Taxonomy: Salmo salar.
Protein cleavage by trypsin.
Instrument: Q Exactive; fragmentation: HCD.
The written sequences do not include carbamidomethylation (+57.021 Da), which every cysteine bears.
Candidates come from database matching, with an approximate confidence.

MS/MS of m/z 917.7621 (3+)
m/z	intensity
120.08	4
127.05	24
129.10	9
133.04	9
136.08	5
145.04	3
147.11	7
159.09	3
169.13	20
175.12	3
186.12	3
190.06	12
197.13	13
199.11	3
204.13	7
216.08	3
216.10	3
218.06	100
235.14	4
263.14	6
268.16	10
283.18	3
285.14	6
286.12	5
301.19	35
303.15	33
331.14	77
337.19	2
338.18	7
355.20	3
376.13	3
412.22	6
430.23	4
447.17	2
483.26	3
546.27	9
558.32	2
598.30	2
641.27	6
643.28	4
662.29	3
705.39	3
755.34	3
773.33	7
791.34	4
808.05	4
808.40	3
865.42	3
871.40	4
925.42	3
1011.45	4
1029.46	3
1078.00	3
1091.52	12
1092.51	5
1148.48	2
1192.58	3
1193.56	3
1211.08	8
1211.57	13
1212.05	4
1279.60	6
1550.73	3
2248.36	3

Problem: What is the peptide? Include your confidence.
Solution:
#1 CGIPVASQCIDGTLSTPECFKEPGK: 0.99

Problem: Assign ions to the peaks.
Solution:
| m/z | ion |
|---|---|
| 218.06 | b2+ |
| 331.14 | b3+ |
| 301.19 | y3+ |
| 303.15 | a3+ |
| 169.13 | int(PV-CO) |
| 197.13 | int(PV) |
| 1211.57 | y22++ isotope |
| 1091.52 | y9+ |
| 190.06 | a2+ |
| 268.16 | int(GIP) |
| 129.10 | y1-H2O+ |
| 133.04 | a1+ |
| 546.27 | y9++ |
| 1211.08 | y22++ |
| 147.11 | y1+ |
| 204.13 | y2+ |
| 1279.60 | y11+ |
| 412.22 | y4-H2O+ |
| 791.34 | int(PECFKE) |
| 120.08 | imm. F |
| 430.23 | y4+ |
| 643.28 | int(PVASQC) |
| 376.13 | int(SQC) |
| 1550.73 | y14+ |
| 199.11 | int(TP) |
| 355.20 | int(KEP) |
| 483.26 | int(PVASQ) |
| 662.29 | int(PECFK) |
| 186.12 | y2-H2O+ |
| 865.42 | y7+ |
| 705.39 | y6+ |
| 283.18 | y3-H2O+ |
| 1192.58 | y10+ |
| 216.10 | int(SQ) |
| 598.30 | b6+ |
| 337.19 | int(KEP-H2O) |
| 558.32 | y5+ |
| 447.17 | int(ASQC) |

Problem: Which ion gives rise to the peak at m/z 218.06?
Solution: m/z: 218.06 | Ion: b2+ | Description: the first 2 residues (CG), charge 1+

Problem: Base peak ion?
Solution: It is b2+ at m/z 218.06: the first 2 residues (CG), charge 1+.

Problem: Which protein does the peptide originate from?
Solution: Beta-2-glycoprotein 1 (LOC106585643, A0A1S3PIP9), residues 309 to 333.